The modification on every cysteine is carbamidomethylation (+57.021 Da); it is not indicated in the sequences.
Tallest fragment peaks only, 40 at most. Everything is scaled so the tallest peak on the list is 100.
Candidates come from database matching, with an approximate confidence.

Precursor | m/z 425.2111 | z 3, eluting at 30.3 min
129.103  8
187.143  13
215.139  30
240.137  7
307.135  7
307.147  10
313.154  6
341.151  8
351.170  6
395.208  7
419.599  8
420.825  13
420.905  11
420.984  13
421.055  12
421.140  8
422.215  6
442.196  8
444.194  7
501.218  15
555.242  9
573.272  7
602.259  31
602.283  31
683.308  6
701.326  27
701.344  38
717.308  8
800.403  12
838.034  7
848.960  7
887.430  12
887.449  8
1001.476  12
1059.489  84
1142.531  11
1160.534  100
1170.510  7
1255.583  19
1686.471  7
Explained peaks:
* 307.147 = y2 +CK
* 444.194 = y3 +H
* 501.218 = y4 +G
* 602.283 = y5 +T
* 701.344 = y6 +V
* 351.170 = y6²⁺
* 800.403 = y7 +V
* 887.449 = y8 +S
* 1059.489 = y10 +GD
* 1160.534 = y11 +T
* 215.139 = b2 +IT
* 129.103 = y1-H2O
* 1142.531 = y11-H2O
* 187.143 = a2
Candidate: ITGDSVVTGHCK
Posterior probability: 0.99
Modifications: only the fixed ones; Formula: C52H88N16O19S; Precursor error: -1.4 ppm; Matched intensity: 58%; Bonds covered: 9 of 11; Protein's organism: Fasciola hepatica; Neutral mass: 1272.611 Da; Stretches of unproven order: G3-D4, C11-K12

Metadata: Organism of origin: Fasciola hepatica. The study characterises the protein cargo of extracellular vesicles released in vitro by adult Fasciola hepatica and isolated by a gravity flow dialysis method, comparing it with vesicles from differential centrifugation, and tests their immunomodulatory effects on murine dendritic cells. The deposited data are a shotgun proteomics identification of the gravity-flow vesicles. The sample: material: extracellular vesicles from excretory-secretory products; time: adult stage, 5 h culture; extract: gravity flow dialysis isolation. Proteolytic enzyme: trypsin.